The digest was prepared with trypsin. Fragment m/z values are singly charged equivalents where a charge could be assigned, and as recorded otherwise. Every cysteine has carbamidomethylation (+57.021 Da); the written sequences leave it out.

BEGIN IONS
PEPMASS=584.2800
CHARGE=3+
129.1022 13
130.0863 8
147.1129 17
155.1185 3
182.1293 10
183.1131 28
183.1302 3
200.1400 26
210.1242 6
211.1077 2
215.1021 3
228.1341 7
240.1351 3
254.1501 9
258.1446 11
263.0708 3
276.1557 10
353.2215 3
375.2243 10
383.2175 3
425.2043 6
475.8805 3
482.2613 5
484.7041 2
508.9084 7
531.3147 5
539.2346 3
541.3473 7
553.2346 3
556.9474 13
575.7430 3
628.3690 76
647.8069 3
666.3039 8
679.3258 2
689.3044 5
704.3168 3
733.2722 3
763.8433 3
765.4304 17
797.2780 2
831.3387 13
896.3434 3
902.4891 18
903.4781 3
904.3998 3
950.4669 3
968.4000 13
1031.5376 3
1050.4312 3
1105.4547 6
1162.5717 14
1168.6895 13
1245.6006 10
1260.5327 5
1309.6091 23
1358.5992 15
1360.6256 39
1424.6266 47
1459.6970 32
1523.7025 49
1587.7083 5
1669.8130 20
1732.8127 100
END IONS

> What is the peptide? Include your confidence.
1. QVVDM[+15.9949]MEHHPGVVEK	95%
2. QVVDMM[+15.9949]EHHPGVVEK	5%

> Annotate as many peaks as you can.
mz,ion
129.10,y1-H2O
130.09,y1-NH3
147.11,y1
200.14,a2
210.12,b2-H2O
211.11,b2-NH3
215.10,int(VD)
228.13,b2
254.15,int(PGV)
258.14,y2-H2O
263.07,int(DM[+15.9949])
276.16,y2
353.22,int(PGVV)
375.22,y3
383.22,y7^2
425.20,b4-NH3
482.26,int(PGVVE)
484.70,b8-H2O^2
531.31,y5
553.23,b9-H2O^2
628.37,y6
704.32,y12-NH3^2
765.43,y7
831.34,b7-H2O
902.49,y8
968.40,b8-H2O
1031.54,y9
1105.45,b9-H2O
1162.57,y10
1245.60,y11-CH4SO
1260.53,b11-NH3
1309.61,y11
1358.60,b12-H2O
1424.63,y12
1459.70,y13-CH4SO
1523.70,y13
1587.71,b14-NH3

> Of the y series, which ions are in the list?
y1, y2, y3, y5, y6, y7, y8, y9, y10, y11, y12 and y13.